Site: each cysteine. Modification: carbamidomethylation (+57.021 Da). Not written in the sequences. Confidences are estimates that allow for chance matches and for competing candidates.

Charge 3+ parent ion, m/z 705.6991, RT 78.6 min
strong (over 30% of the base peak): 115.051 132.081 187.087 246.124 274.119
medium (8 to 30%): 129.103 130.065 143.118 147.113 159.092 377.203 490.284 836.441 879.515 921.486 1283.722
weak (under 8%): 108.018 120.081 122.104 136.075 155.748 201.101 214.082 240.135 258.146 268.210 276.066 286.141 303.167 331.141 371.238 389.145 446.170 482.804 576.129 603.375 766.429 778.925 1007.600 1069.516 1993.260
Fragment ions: immonium F = 120.081, y_1-H2O = 129.103, immonium Y = 136.075, y_1 = 147.113, immonium W = 159.092, a_2 = 246.124, y_2-H2O = 258.146, b_2 = 274.119, internal DC = 276.066, internal GID = 286.141, b_3 = 331.141, y_3 = 377.203, internal GIDC = 446.170, y_4 = 490.284, y_5 = 603.375, y_6 = 766.429, y_12^2 = 778.925, y_13^2 = 836.441, y_7 = 879.515, y_15^2 = 921.486, y_8 = 1007.600, y_10 = 1283.722
Proposed sequence: SWGIDCLFEKLYLLTEK, probability 0.99
Share of listed intensity explained: 60% | Taxon: Homo sapiens | Measured neutral mass: 2114.075 Da | Order taken from the database: S1-W2, C6-L7, F8-E9, T15-E16

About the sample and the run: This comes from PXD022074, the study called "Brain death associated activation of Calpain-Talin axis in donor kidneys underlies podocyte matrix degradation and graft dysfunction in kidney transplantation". Organism of origin: Homo sapiens. Sample conditions: run type: fraction series; material: kidney cortex biopsy, pooled; fraction: gel slice 18. Digestion of the proteins employed trypsin. For these measurements the instrument was Q Exactive HF.